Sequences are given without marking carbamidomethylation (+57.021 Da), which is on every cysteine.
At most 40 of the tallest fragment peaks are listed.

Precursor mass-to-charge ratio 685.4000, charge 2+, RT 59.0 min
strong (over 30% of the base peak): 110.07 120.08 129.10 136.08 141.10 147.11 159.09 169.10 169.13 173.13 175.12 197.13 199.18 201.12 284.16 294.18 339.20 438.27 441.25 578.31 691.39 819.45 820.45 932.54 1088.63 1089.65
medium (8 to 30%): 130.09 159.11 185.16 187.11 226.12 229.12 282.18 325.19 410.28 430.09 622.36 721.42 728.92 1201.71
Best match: PALGVLQLHFFK, 99%
Modifications: none; Molecular formula: C68H104N16O14; Monoisotopic mass: 1368.7918 Da; Matched intensity: 55%; Protein match: tRNA wybutosine-synthesizing protein 4 (LCMT2, O60294); Taxon: Homo sapiens; Measured neutral mass: 1368.785 Da
Fragment ions: 110.07 is imm(H) | 120.08 is imm(F) | 129.10 is y1-H2O | 130.09 is y1-NH3 | 141.10 is a2 | 147.11 is y1 | 169.10 is b2 | 282.18 is b3 | 294.18 is y2 | 339.20 is b4 | 410.28 is a5 | 438.27 is b5 | 441.25 is y3 | 578.31 is y4 | 691.39 is y5 | 819.45 is y6 | 820.45 is y6 13C | 932.54 is y7 | 1088.63 is y9 | 1201.71 is y10

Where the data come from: Sample from Homo sapiens. Peptides were fragmented with HCD.